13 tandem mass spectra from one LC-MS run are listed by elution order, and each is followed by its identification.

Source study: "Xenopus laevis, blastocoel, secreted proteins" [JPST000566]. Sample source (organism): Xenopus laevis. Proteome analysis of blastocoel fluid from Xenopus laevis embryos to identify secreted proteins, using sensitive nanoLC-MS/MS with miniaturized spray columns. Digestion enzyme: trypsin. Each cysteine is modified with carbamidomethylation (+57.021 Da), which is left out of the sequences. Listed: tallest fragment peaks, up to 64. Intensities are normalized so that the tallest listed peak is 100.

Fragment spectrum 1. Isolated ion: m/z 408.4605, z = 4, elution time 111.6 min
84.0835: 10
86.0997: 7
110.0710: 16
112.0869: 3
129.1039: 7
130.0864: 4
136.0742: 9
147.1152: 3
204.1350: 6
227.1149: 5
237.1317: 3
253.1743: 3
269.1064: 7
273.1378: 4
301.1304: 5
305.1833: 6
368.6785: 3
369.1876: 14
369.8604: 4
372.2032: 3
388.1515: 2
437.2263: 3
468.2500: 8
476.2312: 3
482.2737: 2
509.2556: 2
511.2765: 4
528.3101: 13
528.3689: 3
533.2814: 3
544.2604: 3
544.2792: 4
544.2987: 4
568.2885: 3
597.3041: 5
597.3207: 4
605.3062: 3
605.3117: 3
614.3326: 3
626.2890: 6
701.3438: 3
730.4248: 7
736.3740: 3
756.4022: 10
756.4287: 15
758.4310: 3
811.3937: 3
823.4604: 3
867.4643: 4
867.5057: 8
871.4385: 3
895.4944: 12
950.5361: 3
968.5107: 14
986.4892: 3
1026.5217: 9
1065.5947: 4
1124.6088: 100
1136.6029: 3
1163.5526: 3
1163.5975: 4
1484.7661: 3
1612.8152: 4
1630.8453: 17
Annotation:
mz,ion
84.0835,immonium K-NH3
86.0997,immonium L/I
110.0710,immonium H
112.0869,immonium R-NH3
129.1039,y1-H2O
130.0864,y1-NH3
136.0742,immonium Y
147.1152,y1
204.1350,y2
227.1149,b2-NH3
305.1833,y3
368.6785,y6(2+)
468.2500,y4
544.2792,b5
605.3062,y5
730.4248,a7
758.4310,b7
895.4944,b8
968.5107,y8-H2O
986.4892,y8
1026.5217,b9
1163.5526,b10
Peptide: SRKGDTLHMHYTGK, confident
Modified residues: none | Chemical formula: C69H111N23O21S | Explained intensity: 33% | Measured neutral mass: 1629.813 Da

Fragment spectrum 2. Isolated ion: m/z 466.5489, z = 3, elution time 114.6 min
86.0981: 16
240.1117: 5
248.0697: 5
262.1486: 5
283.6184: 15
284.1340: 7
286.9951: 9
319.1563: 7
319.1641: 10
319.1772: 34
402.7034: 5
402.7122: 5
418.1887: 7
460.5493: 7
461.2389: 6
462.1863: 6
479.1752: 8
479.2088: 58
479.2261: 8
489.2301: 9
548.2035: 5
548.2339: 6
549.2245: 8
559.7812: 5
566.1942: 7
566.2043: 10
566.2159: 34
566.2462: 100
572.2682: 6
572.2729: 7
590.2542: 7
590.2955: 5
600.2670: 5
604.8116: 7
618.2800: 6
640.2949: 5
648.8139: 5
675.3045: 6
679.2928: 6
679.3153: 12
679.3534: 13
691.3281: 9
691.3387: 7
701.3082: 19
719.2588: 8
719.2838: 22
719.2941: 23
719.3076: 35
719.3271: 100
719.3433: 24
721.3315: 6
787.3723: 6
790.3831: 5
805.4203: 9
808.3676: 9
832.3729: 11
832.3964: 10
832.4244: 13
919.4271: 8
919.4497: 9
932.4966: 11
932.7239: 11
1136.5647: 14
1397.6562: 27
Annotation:
mz,ion
86.0981,immonium L/I
240.1117,y4(2+)
248.0697,internal-SC
262.1486,y2
283.6184,y5(2+)
319.1772,y3
418.1887,b3
460.5493,prec-H2O(3+)
461.2389,a4
462.1863,y4-NH3
479.2088,y4
489.2301,b4
548.2339,y5-H2O
549.2245,y5-NH3
559.7812,y10-H2O(2+)
566.2462,y5
572.2682,b5-H2O
590.2542,b5
640.2949,y11-NH3(2+)
648.8139,y11(2+)
679.3153,y6
691.3281,a6
701.3082,b6-H2O
719.3076,b6
790.3831,y7-H2O
808.3676,y7
832.3964,b7
919.4271,b8
1136.5647,y10
Peptide: TCRATEISCGSR, confident
Modified residues: only the fixed ones | Chemical formula: C52H92N20O21S2 | Explained intensity: 49% | Protein match: Very low-density lipoprotein receptor isoform X1 (vldlr.L, A0A1L8HY46) | Position in protein: 111-122 | Measured neutral mass: 1396.625 Da

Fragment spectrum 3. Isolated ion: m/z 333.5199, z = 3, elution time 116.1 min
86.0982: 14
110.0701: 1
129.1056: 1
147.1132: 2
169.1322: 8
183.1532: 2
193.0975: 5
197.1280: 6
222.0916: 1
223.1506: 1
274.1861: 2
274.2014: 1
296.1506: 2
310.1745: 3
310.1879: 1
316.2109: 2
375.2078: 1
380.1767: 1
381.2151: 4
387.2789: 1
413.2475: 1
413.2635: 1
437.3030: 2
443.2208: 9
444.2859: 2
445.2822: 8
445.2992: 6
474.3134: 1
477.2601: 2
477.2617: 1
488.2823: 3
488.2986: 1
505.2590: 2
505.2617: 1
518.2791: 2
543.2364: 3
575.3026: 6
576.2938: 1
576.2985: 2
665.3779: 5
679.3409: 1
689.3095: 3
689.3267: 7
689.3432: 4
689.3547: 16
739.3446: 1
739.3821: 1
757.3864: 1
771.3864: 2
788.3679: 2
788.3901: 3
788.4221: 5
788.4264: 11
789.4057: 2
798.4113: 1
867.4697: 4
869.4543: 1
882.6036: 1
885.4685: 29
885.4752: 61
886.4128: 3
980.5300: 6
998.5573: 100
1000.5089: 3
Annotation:
mz,ion
86.0982,immonium L/I
110.0701,immonium H
129.1056,y1-H2O
147.1132,y1
183.1532,a2
310.1745,y2
381.2151,y3
443.2208,y8(2+)
505.2590,internal-PVNGH
518.2791,y4
575.3026,y5
576.2938,internal-PVNGHA
576.2985,y5+i
689.3432,y6
689.3547,b7
771.3864,y7-NH3
788.3901,y7
789.4057,y7+i
885.4685,y8
998.5573,prec
Peptide: LPVNGHAYK, confident
Modified residues: none | Chemical formula: C46H71N13O12 | Explained intensity: 52% | Measured neutral mass: 997.538 Da

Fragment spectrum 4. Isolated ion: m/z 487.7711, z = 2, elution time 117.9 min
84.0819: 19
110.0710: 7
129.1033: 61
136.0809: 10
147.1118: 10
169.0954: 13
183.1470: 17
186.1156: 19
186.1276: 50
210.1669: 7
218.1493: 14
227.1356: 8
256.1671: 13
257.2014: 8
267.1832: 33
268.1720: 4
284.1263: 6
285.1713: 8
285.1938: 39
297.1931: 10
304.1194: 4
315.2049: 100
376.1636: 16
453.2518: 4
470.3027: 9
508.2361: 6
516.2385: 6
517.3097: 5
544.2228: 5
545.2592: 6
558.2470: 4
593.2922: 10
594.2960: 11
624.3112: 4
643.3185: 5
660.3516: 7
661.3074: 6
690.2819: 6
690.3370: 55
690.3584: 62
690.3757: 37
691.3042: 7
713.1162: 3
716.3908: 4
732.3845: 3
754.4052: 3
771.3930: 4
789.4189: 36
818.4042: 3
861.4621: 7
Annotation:
mz,ion
84.0819,immonium K-NH3
129.1033,y1-H2O
147.1118,y1
169.0954,b2-NH3
186.1276,b2
218.1493,y2
257.2014,a3
267.1832,b3-H2O
268.1720,b3-NH3
284.1263,internal-DPA
285.1938,b3
297.1931,y3-H2O
315.2049,y3
593.2922,y5
643.3185,b6-NH3
660.3516,b6
690.3370,y6
771.3930,y7-H2O
789.4189,y7
Peptide: GKVPYDPAK, confident
Modified residues: none | Chemical formula: C45H71N11O13 | Explained intensity: 61% | Measured neutral mass: 973.528 Da

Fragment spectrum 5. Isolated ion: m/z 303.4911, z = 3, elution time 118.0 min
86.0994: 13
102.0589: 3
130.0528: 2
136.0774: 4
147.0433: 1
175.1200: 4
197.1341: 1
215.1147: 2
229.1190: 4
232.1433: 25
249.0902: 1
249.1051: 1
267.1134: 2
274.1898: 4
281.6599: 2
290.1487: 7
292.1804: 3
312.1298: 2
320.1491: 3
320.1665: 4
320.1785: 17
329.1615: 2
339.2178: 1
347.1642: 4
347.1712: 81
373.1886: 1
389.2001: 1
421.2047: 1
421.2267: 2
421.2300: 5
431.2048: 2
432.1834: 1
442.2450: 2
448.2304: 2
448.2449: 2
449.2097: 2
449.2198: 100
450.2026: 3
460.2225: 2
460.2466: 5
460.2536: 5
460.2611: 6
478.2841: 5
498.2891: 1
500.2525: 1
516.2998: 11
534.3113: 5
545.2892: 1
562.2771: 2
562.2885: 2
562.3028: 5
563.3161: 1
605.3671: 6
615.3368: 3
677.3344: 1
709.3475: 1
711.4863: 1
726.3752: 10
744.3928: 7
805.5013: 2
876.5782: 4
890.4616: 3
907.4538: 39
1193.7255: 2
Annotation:
mz,ion
86.0994,immonium L/I
136.0774,immonium Y
175.1200,y1
215.1147,y2-NH3
232.1433,y2
281.6599,b4(2+)
292.1804,a2
320.1665,b2
329.1615,y3-H2O
347.1642,y3
421.2267,a3
431.2048,b3-H2O
432.1834,b3-NH3
442.2450,y4-H2O
449.2097,b3
460.2536,y4
534.3113,a4
545.2892,b4-NH3
562.3028,b4
563.3161,b4+i
677.3344,b5
Peptide: RYEIDGR, confident
Modified residues: none | Chemical formula: C38H61N13O13 | Explained intensity: 20% | Measured neutral mass: 907.451 Da

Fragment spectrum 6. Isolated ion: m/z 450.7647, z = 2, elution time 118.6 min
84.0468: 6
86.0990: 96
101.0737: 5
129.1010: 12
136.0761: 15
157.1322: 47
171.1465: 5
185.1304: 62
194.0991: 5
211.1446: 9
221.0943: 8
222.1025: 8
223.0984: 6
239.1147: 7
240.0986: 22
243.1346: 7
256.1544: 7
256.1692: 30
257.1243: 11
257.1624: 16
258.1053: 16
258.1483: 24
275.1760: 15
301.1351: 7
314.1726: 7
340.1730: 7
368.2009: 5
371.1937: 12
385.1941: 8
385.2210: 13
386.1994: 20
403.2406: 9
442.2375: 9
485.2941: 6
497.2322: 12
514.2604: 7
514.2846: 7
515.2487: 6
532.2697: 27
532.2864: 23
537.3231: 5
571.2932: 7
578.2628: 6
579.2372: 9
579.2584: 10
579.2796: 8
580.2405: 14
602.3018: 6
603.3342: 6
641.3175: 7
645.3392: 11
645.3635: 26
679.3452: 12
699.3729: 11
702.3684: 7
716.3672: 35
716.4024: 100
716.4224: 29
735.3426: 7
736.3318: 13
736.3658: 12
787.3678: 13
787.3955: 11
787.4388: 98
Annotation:
mz,ion
84.0468,immonium E-H2O
86.0990,immonium L/I
101.0737,immonium Q
129.1010,y1-H2O
157.1322,a2
185.1304,b2
243.1346,internal-LE
256.1692,b3
257.1243,internal-QQ
257.1624,y2-H2O
258.1483,y2-NH3
275.1760,y2
314.1726,internal-ALE
371.1937,internal-LEQ
385.2210,y7-H2O(2+)
403.2406,y3
442.2375,internal-ALEQ
514.2604,y4-H2O
515.2487,y4-NH3
532.2864,y4
645.3635,y5
699.3729,y6-NH3
716.4024,y6
787.4388,y7
Peptide: IAALEQQK, confident
Modified residues: none | Chemical formula: C39H69N11O13 | Explained intensity: 60% | Measured neutral mass: 899.515 Da

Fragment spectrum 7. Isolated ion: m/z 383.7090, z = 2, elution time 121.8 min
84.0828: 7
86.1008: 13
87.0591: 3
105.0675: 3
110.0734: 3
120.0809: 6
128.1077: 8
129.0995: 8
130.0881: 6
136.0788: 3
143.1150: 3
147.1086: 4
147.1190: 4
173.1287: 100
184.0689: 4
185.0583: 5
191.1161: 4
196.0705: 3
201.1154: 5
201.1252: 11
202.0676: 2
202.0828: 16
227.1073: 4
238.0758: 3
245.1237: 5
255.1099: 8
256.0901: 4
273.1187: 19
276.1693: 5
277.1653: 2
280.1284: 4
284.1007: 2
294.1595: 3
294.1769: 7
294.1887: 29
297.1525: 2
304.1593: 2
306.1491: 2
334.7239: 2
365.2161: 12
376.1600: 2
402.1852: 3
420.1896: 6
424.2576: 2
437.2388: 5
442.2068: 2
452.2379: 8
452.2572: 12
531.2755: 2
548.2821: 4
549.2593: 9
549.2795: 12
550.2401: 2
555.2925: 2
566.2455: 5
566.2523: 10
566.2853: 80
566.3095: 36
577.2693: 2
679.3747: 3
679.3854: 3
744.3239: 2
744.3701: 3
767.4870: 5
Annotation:
mz,ion
84.0828,immonium K-NH3
120.0809,immonium F
129.0995,y1-H2O
130.0881,y1-NH3
147.1086,y1
173.1287,a2
184.0689,internal-NS-H2O
201.1252,b2
202.0828,internal-NS
255.1099,internal-NSA-H2O
273.1187,internal-NSA
276.1693,y2-H2O
277.1653,y2-NH3
294.1769,y2
297.1525,b3-H2O
365.2161,y3
402.1852,b4
420.1896,internal-NSAF
452.2572,y4
548.2821,y5-H2O
549.2593,y5-NH3
566.2853,y5
679.3747,y6
Peptide: SINSAFK, confident
Modified residues: none | Chemical formula: C34H55N9O11 | Explained intensity: 60% | Protein match: Afamin (LOC108711114, A0A8J1N0E0) | Position in protein: 49-55 | Measured neutral mass: 765.403 Da

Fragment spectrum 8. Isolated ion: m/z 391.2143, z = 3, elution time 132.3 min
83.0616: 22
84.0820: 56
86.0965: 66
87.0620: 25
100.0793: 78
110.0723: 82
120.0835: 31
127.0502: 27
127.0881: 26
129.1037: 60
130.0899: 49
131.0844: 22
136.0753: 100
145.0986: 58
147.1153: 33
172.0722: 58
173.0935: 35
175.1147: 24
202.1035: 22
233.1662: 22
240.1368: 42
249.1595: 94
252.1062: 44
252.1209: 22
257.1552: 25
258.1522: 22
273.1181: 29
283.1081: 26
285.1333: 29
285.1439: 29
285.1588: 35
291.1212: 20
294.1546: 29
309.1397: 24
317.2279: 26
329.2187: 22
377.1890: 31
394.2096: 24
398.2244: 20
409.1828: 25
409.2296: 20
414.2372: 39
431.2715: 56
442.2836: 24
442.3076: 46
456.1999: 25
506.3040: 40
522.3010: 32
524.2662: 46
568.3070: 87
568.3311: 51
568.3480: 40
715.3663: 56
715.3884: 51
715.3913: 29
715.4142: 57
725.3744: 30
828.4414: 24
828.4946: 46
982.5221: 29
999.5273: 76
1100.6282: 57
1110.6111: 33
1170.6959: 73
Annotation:
mz,ion
84.0820,immonium K-NH3
86.0965,immonium L/I
110.0723,immonium H
120.0835,immonium F
129.1037,y1-H2O
130.0899,y1-NH3
145.0986,a2
147.1153,y1
173.0935,b2
285.1588,internal-GNL
309.1397,internal-HNG
317.2279,y3
398.2244,internal-LFH
414.2372,y4-NH3
431.2715,y4
568.3311,y5
715.3884,y6
828.4946,y7
982.5221,y9-NH3
999.5273,y9
1100.6282,y10
Peptide: ATGNLFHNGLK, confident
Modified residues: none | Chemical formula: C52H82N16O15 | Explained intensity: 38% | Measured neutral mass: 1170.621 Da

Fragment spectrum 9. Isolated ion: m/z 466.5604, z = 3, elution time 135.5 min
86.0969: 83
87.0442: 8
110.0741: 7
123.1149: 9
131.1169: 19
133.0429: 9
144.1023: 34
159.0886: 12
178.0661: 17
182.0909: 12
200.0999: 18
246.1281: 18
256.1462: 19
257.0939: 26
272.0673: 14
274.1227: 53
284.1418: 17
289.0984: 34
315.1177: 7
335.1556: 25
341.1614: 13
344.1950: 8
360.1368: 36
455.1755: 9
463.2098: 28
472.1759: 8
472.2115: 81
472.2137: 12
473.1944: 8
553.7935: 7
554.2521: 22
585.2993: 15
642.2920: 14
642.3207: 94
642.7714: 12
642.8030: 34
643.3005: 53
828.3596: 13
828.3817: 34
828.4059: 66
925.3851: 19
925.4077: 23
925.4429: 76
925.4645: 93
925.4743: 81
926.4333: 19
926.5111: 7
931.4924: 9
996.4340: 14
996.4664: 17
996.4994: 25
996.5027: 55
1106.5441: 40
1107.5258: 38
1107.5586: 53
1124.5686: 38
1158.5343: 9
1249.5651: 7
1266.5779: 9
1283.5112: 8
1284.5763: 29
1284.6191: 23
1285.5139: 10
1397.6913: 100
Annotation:
mz,ion
86.0969,immonium L/I
110.0741,immonium H
133.0429,immonium C(cam)
200.0999,internal-QA
246.1281,a2
256.1462,internal-PW-CO
274.1227,b2
284.1418,internal-PW
289.0984,internal-CQ
335.1556,y2
341.1614,internal-PWG
360.1368,internal-CQA
455.1755,y3-NH3
463.2098,y7(2+)
472.2115,y3
554.2521,y9-NH3(2+)
585.2993,y4
642.3207,y5
642.8030,y10(2+)
643.3005,y10(2+)+i
828.3817,y6
925.4429,y7
926.4333,b8
996.4994,y8
1107.5258,y9-NH3
1124.5686,y9
1284.5763,y10
Peptide: ICQAPWGIHCR, confident
Modified residues: only the fixed ones | Chemical formula: C60H92N20O15S2 | Explained intensity: 51% | Protein match: Mucin-5B-like (LOC121393064, A0A1L8GD65) | Position in protein: 63-73 | Measured neutral mass: 1396.659 Da

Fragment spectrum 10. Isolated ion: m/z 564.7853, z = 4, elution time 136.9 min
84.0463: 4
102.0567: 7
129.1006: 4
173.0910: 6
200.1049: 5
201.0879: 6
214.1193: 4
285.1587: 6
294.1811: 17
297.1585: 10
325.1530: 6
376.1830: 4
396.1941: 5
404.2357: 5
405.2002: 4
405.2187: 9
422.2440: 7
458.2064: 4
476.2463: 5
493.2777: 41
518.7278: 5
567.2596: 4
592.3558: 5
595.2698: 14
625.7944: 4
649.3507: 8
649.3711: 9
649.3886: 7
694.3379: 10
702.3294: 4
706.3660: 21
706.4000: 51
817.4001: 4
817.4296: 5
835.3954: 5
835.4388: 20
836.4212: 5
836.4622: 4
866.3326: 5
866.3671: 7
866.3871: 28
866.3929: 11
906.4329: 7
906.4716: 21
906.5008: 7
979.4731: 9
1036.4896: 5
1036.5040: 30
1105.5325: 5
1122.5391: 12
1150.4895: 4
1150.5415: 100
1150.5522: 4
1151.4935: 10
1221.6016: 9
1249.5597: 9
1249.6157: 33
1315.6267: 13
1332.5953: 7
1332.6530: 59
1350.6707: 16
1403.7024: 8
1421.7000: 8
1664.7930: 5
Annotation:
mz,ion
84.0463,immonium E-H2O
102.0567,immonium E
129.1006,y1-H2O
173.0910,internal-TA
200.1049,internal-AQ
201.0879,internal-AE
214.1193,internal-NV
285.1587,internal-LGN
294.1811,y2
376.1830,b7(2+)
404.2357,y3-H2O
405.2187,y3-NH3
422.2440,y3
458.2064,b4
476.2463,y4-NH3
493.2777,y4
567.2596,b11-NH3(2+)
592.3558,y5
595.2698,b5
649.3711,y6
694.3379,b6
702.3294,b14-H2O(2+)
706.4000,y7
817.4296,y8-H2O
835.4388,y8
866.3671,b8
906.4716,y9
979.4731,b9
1036.4896,b10
1122.5391,a11
1150.5415,b11
1221.6016,a12
1249.6157,b12
1332.6530,b13-H2O
1350.6707,b13
1403.7024,b14-H2O
1421.7000,b14
1664.7930,b17
Peptide: DADRHVGDLGNVTAEGGVAQFK, confident
Modified residues: none | Chemical formula: C95H150N30O34 | Explained intensity: 71% | Protein match: Superoxide dismutase [Cu-Zn] A (sod1-a, P13926) | Position in protein: 75-96 | Measured neutral mass: 2255.112 Da

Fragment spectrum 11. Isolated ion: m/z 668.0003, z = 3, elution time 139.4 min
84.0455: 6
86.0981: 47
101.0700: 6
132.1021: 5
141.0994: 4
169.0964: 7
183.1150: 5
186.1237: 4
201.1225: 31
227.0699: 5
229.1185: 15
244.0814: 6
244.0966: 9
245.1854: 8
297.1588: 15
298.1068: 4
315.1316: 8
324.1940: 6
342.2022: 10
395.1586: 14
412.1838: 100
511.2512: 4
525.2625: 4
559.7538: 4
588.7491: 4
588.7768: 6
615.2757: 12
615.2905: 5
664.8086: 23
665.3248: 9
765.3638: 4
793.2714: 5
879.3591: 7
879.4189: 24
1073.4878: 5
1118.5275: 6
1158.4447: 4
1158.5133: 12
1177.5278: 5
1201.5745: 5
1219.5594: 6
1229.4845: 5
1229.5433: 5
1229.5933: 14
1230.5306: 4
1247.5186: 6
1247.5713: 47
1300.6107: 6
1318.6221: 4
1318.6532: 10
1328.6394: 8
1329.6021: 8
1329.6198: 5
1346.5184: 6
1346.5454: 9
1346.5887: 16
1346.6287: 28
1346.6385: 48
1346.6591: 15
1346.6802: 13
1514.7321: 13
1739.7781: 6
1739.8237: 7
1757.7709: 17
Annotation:
mz,ion
84.0455,immonium E-H2O
86.0981,immonium L/I
101.0700,immonium Q
132.1021,y1
141.0994,internal-PA-CO
169.0964,internal-PA
201.1225,a2
229.1185,b2
244.0966,internal-QD
245.1854,y2
297.1588,internal-PAQ
315.1316,internal-AQD
324.1940,b3-H2O
342.2022,b3
412.1838,internal-PAQD
525.2625,internal-PAQDL
588.7491,b10(2+)
615.2757,b11-H2O(2+)
664.8086,b12-H2O(2+)
765.3638,y14-H2O(2+)
879.4189,b16(2+)
1118.5275,y11-NH3
1158.5133,b10-H2O
1219.5594,a11
1229.5433,b11-H2O
1230.5306,b11-H2O+i
1247.5713,b11
1318.6221,a12
1328.6394,b12-H2O
1346.6287,b12
1514.7321,b14
1739.7781,b16-H2O
1757.7709,b16
Peptide: EVLLCHDDHGAVPAQDLL, probable
Modified residues: only the fixed ones | Chemical formula: C86H136N24O29S | Explained intensity: 66% | Measured neutral mass: 2000.979 Da

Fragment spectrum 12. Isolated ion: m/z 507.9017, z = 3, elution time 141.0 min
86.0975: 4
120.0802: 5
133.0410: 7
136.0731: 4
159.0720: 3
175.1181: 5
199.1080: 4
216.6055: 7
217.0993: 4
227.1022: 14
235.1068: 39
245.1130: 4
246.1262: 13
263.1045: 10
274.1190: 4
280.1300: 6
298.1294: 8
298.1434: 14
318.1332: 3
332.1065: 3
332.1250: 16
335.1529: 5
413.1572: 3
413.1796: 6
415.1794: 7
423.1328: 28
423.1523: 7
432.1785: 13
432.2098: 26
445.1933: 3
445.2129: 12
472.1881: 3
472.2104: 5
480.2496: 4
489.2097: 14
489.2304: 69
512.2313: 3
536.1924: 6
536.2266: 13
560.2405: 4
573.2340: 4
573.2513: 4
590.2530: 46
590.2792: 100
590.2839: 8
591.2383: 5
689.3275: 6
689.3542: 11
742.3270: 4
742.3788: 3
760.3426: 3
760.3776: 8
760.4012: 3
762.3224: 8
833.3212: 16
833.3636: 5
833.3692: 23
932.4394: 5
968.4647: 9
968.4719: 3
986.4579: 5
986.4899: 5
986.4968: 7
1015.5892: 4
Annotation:
mz,ion
86.0975,immonium L/I
120.0802,immonium F
133.0410,immonium C(cam)
175.1181,y1
199.1080,internal-PE-CO
216.6055,y3(2+)
227.1022,internal-PE
235.1068,a2
245.1130,y4(2+)
246.1262,internal-CL-CO
263.1045,b2
274.1190,internal-CL
280.1300,internal-PEA-H2O
298.1434,internal-PEA
318.1332,y2-NH3
335.1529,y2
415.1794,y3-NH3
423.1328,b3
432.2098,y3
445.2129,y8(2+)
472.1881,y4-NH3
489.2304,y4
536.2266,b4
573.2513,y5-NH3
590.2792,y5
689.3275,y6
742.3788,y7-H2O
760.3776,y7
762.3224,b6
833.3636,b7
932.4394,b8
968.4647,y9-H2O
986.4579,y9
Peptide: DFCLPEAVTGPCR, confident
Modified residues: only the fixed ones | Chemical formula: C64H100N18O21S2 | Explained intensity: 65% | Protein match: Kunitz-type serine protease inhibitor isoform X1 (spint2.L, A0A1L8F8R8) | Position in protein: 118-130 | Measured neutral mass: 1520.683 Da

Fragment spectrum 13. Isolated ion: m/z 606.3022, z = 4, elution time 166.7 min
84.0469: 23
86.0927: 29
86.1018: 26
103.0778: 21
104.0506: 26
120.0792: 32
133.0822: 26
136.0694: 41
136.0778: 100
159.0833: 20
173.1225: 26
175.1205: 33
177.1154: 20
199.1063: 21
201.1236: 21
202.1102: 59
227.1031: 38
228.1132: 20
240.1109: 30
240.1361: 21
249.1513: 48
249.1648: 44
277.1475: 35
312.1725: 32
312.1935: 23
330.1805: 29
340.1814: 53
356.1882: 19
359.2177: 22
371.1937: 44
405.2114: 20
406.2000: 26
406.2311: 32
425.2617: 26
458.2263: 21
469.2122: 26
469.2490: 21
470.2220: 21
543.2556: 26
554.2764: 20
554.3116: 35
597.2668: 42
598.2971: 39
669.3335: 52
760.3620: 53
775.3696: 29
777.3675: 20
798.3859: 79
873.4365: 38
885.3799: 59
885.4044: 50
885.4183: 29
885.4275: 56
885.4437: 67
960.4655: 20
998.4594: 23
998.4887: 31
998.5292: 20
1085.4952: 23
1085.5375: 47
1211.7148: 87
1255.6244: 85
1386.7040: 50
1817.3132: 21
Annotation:
mz,ion
84.0469,immonium E-H2O
104.0506,immonium M
136.0778,immonium Y
175.1205,y1
249.1648,a2
277.1475,b2
312.1725,y2
340.1814,internal-PEL
356.1882,b3-H2O
371.1937,internal-LEQ
425.2617,y3
543.2556,y9(2+)
554.3116,y4
669.3335,y5
760.3620,internal-PELEQY
775.3696,y13(2+)
798.3859,y6
873.4365,b7
885.4044,y7
960.4655,y16(2+)
998.4887,y8
1085.5375,y9
1255.6244,y11
1386.7040,y12
Peptide: LYPELEQYMGLSLSEDEIHR, confident
Modified residues: none | Chemical formula: C107H164N26O36S | Explained intensity: 45% | Measured neutral mass: 2421.180 Da